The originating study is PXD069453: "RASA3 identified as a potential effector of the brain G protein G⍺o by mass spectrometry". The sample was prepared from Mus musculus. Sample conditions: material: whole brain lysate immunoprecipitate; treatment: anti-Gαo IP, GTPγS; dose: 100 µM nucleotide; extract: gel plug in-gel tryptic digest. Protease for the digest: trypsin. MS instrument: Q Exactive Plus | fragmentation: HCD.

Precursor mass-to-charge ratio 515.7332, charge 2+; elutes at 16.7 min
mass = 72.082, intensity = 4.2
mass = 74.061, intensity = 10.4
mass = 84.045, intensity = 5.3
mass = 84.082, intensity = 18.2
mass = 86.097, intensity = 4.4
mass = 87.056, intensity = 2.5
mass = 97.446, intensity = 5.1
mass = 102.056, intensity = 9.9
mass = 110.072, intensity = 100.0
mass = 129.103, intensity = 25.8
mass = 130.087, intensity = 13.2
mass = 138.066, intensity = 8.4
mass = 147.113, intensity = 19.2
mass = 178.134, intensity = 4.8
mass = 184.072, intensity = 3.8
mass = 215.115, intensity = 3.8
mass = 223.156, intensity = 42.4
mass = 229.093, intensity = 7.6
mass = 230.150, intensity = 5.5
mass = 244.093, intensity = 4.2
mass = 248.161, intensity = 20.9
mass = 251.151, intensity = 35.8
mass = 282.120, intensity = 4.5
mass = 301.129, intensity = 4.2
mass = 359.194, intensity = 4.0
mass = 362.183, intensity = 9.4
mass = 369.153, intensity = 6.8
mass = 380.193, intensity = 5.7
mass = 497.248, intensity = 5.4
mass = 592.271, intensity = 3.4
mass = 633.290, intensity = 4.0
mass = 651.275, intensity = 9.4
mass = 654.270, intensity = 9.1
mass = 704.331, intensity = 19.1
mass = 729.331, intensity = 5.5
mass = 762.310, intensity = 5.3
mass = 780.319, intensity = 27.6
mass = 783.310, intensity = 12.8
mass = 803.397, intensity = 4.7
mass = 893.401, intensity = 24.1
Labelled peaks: 74.061 T immonium, 84.045 E-H2O immonium, 84.082 K-NH3 immonium, 86.097 L/I immonium, 87.056 N immonium, 102.056 E immonium, 110.072 H immonium, 129.103 y1-H2O, 130.087 y1-NH3, 147.113 y1, 223.156 a2, 230.150 y2-H2O, 244.093 internal-NE, 248.161 y2, 251.151 b2, 359.194 y3-H2O, 362.183 b3-H2O, 380.193 b3, 651.275 y5, 654.270 b5, 762.310 y6-H2O, 780.319 y6, 783.310 b6, 893.401 y7
First choice: HLEC(cam)NETK
Estimated probability: 99%
Mods: carbamidomethylation on C4
Formula: C41H67N13O16S
Monoisotopic mass: 1029.4549 Da
Precursor error: -3.0 ppm
Cleavages seen: 6 of 7
From protein: Spectrin beta chain, non-erythrocytic 1 (Sptbn1, Q62261)
Organism: Mus musculus
Residues whose order the peaks leave open: C4-N5